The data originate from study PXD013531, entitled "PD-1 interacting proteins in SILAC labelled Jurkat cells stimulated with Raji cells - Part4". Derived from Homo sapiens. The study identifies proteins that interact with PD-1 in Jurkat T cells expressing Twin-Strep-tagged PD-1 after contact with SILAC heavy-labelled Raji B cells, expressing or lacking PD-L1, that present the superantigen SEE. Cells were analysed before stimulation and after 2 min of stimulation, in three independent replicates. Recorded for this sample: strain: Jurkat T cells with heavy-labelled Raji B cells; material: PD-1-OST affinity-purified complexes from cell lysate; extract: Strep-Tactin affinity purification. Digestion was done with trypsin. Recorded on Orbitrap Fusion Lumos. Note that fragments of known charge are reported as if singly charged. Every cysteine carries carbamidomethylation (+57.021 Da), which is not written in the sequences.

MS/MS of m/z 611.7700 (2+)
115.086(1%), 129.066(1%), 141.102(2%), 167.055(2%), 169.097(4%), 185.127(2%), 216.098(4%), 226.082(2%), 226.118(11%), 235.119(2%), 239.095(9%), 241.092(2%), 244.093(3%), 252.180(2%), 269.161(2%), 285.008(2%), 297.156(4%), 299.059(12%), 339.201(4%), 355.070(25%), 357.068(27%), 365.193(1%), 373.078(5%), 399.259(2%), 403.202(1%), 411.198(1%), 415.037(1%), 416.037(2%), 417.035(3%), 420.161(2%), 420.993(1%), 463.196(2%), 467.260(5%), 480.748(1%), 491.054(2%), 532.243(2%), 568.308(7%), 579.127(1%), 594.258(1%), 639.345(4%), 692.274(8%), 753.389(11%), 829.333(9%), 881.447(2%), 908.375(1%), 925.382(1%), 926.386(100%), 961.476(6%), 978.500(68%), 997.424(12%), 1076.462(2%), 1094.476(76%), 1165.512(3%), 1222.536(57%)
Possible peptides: {"GAPAPHCEMSR[Label:13C(6)15N(4)]": 0.99}
Chemical formula: C42[13C]6H77N13[15N]4O16S2
Mass error: -0.3 ppm
Share of listed intensity explained: 57%
Bond coverage: 9 of 10
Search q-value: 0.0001
Protein: Tapasin (TAPBP, O15533)
Residues: 85-95
Peaks accounted for: 129.066: b2, 141.102: int(AP-28), 169.097: int(AP), 185.127: y1, 226.118: b3, 235.119: int(PH), 269.161: a4, 297.156: b4, 403.202: y3, 532.243: y4, 692.274: y5, 829.333: y6, 908.375: y7-18, 926.386: y7, 997.424: y8, 1076.462: y9-18, 1094.476: y9, 1165.512: y10, 1222.536: precursor